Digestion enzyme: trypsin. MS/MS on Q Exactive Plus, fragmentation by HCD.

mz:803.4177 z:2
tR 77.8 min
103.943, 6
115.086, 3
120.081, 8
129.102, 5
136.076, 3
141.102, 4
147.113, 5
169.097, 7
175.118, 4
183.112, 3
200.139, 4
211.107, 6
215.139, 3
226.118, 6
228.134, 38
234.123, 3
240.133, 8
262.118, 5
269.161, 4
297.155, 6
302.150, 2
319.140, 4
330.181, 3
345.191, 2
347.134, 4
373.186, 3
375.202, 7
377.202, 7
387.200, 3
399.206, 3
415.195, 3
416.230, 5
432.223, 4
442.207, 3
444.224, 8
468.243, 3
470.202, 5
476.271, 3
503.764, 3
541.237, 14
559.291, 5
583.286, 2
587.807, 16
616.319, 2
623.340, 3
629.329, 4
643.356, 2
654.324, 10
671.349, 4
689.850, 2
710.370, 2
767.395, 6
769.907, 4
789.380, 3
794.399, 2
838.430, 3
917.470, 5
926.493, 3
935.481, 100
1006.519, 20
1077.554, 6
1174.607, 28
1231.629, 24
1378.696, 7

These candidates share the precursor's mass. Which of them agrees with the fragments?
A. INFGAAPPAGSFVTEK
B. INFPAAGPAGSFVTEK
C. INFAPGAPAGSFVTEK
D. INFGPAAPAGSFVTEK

D, sequence INFGPAAPAGSFVTEK. b and y ions with a match: 19 for A, 16 for B, 18 for C and 22 for D.

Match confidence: 99%
Assignments: y1 = 147.113 | y3 = 377.202 | y4 = 476.271 | y5 = 623.340 | y6 = 710.370 | y7 = 767.395 | y8 = 838.430 | y9 = 935.481 | y9^2 = 468.243 | y10 = 1006.519 | y10^2 = 503.764 | y11 = 1077.554 | y12 = 1174.607 | y12^2 = 587.807 | y13 = 1231.629 | y13^2 = 616.319 | y14 = 1378.696 | y14^2 = 689.850 | b2 = 228.134 | b3 = 375.202 | b4 = 432.223 | b7 = 671.349 | y1-18 = 129.102 | y9-18 = 917.470 | b2-17 = 211.107 | b4-17 = 415.195 | b6-17 = 583.286 | b7-17 = 654.324 | a2 = 200.139 | a7 = 643.356 | int PA-28 = 141.102 | int PA = 169.097 | int GPA = 226.118 | int NF-28 = 234.123 | int PAA = 240.133 | int NF = 262.118 | int GPAA = 297.155 | int FGP = 302.150 | int NFG = 319.140 | int FGPA = 373.186 | Imm-F = 120.081